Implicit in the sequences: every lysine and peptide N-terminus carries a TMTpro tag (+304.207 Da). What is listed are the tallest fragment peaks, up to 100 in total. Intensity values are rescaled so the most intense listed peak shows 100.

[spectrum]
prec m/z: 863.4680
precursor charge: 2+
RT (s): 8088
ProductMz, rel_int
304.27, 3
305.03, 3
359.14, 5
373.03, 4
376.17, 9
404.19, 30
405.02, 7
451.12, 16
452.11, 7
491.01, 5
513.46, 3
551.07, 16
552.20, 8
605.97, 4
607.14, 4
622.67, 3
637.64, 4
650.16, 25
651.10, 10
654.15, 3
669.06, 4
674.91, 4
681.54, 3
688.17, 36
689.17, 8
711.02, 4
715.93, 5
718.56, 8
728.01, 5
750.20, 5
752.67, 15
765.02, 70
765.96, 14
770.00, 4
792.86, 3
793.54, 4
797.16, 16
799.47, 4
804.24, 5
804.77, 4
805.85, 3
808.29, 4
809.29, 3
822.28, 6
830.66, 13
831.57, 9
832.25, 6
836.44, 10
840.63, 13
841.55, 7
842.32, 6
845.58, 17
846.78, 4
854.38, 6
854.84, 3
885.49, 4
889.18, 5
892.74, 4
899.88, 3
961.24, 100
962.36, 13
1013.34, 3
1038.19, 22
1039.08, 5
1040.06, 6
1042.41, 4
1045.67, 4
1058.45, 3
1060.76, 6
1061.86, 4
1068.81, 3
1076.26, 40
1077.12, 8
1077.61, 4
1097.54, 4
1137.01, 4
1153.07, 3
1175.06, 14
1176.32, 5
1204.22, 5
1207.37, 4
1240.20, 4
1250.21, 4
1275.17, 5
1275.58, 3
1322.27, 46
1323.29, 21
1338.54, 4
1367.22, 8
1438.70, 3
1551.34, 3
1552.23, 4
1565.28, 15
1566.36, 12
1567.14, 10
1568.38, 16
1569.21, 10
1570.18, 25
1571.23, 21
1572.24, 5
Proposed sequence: VFVN[Deamidated]GTDVTEAIR
Probability: 98%
Mods: deamidation on N4 | Error: -3.2 ppm | Matched intensity: 50% | Bonds covered: 7 of 12 | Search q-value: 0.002 | Precursor neutral mass: 1724.921 Da | Stretches of unproven order: T6-D7, V8-E10, A11-R13
Assignments:
359.14	y3 +AIR
688.17	y6 +VTE
961.24	y9 +GTD
1076.26	y10 +N[Deamidated]
1322.27	y12 +FV
404.19	b1 +V
551.07	b2 +F
650.16	b3 +V
765.02	b4 +N[Deamidated]
822.28	b5 +G
1038.19	b7 +TD
804.24	b5-H2O
376.17	a1
405.02	b1 isotope
651.10	b3 isotope
689.17	y6 isotope
765.96	b4 isotope
962.36	y9 isotope
1039.08	b7 isotope
1077.12	y10 isotope
1323.29	y12 isotope

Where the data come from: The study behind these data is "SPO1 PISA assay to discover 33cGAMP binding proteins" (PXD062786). The sample was sourced from Bacillus phage SPO1. Conditions of this sample: material: phage-infected cell lysate; extract: soluble protein after heat treatment (PISA); multiplexed conditions: buffer control, 3′3′-cGAMP 200 µM, 3′3′-cGG 200 µM; heat gradient 48–58 °C. Digestion was done with trypsin. For these measurements the instrument was Orbitrap Eclipse and fragmentation was done by CID. Low-resolution MS/MS; allow 0.5 m/z on fragment masses.